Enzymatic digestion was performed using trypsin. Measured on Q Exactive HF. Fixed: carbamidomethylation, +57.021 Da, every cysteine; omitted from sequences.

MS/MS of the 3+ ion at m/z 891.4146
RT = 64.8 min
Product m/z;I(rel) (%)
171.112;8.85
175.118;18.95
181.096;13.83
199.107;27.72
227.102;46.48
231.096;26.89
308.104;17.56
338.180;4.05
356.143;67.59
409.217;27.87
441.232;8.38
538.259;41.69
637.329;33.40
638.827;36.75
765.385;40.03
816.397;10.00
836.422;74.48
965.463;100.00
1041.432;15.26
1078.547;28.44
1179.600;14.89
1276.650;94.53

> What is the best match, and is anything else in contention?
{"TEFCFLDQPEEPTIEAQVEAYR": "high"}

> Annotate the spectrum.
y8 = 965.463, y11 = 1276.650, y7 = 836.422, internal PEE = 356.143, internal PE = 227.102, y4 = 538.259, y6 = 765.385, y11(2+) = 638.827, y5 = 637.329, y9 = 1078.547, y3 = 409.217, internal PT = 199.107, b2 = 231.096, y1 = 175.118, internal FC = 308.104, b8 = 1041.432, y10 = 1179.600, internal PT-H2O = 181.096, y14(2+) = 816.397, internal PT-CO = 171.112, internal EPTI = 441.232, y2 = 338.180